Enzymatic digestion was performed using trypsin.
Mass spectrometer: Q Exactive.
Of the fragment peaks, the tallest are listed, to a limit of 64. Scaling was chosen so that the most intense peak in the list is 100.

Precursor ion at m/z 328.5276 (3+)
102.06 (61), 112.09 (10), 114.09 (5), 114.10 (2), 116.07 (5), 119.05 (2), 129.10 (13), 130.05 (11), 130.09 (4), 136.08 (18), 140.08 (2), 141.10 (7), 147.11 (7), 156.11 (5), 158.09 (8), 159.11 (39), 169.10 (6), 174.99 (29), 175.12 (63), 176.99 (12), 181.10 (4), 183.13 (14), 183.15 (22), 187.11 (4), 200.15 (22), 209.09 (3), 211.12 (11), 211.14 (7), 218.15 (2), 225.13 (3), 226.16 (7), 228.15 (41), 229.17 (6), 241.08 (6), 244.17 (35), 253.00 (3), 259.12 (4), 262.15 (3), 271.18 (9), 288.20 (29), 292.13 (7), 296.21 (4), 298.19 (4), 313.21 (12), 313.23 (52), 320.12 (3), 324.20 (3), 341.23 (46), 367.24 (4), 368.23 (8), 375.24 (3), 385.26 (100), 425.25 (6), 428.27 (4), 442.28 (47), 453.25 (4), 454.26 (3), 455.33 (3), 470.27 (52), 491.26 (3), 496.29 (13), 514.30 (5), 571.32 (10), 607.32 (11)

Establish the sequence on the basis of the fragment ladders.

Precursor m/z 328.5276 at 3+ works out to 982.561 Da neutral mass.

From a start of water plus a proton (19.018), the y ions read from the C-terminal end:
y1 175.12: +156.10 = R
y2 288.20: +113.08 = L/I
y3 385.26: +97.06 = P
y4 514.30: +129.04 = E
Between the last y ion and the whole peptide (MH+): 469.27 = an unread stretch

From a start of one proton (1.007), the b ions read from the N-terminal end:
b2 228.15: +227.14 = a gap that could be A + R, or L/I + N, or Q + V
b3 341.23: +113.08 = L/I
b4 470.27: +129.04 = E

Partial sequence: <gap 227.14>LEEPLR. Each L may be isoleucine.

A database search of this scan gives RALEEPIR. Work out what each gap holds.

The gap of 227.14 is RA, calculated 227.138.
Calculated mass 982.556 Da; observed 982.561 Da.

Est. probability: 0.99
Marked peaks: y1+ at 175.12, y2+ at 288.20, y3+ at 385.26, y4+ at 514.30, b2+ at 228.15, b3+ at 341.23, b4+ at 470.27, y1-NH3+ at 158.09, y2-NH3+ at 271.18, y3-H2O+ at 367.24, y3-NH3+ at 368.23, y4-H2O+ at 496.29, b2-NH3+ at 211.12, b3-NH3+ at 324.20, b4-NH3+ at 453.25, a2+ at 200.15, a3+ at 313.23, a4+ at 442.28, int. PI-CO at 183.15, int. PI at 211.14, immonium E at 102.06, immonium R-NH3 at 112.09